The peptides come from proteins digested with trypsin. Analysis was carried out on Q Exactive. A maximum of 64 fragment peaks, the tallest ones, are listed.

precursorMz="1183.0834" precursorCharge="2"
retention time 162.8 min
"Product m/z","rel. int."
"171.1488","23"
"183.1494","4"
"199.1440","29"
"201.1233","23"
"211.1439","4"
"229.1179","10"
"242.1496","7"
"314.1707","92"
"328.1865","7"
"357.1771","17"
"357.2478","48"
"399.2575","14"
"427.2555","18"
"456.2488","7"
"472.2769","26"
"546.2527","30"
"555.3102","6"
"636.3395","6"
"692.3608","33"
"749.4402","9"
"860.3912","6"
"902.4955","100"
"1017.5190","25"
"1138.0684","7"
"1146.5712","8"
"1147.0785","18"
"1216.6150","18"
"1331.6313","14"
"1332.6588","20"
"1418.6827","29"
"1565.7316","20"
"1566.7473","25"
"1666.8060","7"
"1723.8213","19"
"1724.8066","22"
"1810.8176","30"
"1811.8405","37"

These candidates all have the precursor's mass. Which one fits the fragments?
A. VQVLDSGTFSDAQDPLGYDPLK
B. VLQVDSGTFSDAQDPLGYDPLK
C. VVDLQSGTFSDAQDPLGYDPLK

VVDLQSGTFSDAQDPLGYDPLK, labeled C. Matches (b and y ions) = 13 for A, 13 for B and 16 for C.

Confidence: near certain, 99%
Peaks accounted for: {"357.2478": "y3", "472.2769": "y4", "692.3608": "y6", "902.4955": "y8", "1017.5190": "y9", "1216.6150": "y11", "1331.6313": "y12", "1418.6827": "y13", "1565.7316": "y14", "1666.8060": "y15", "1723.8213": "y16", "1810.8176": "y17", "199.1440": "b2", "314.1707": "b3", "427.2555": "b4", "555.3102": "b5", "171.1488": "a2", "399.2575": "a4", "183.1494": "internal PL-28", "201.1233": "internal DL-28", "211.1439": "internal PL", "229.1179": "internal DL", "242.1496": "internal LQ", "328.1865": "internal VDL", "357.1771": "internal DLQ", "546.2527": "internal PLGYD", "1566.7473": "y14 isotope"}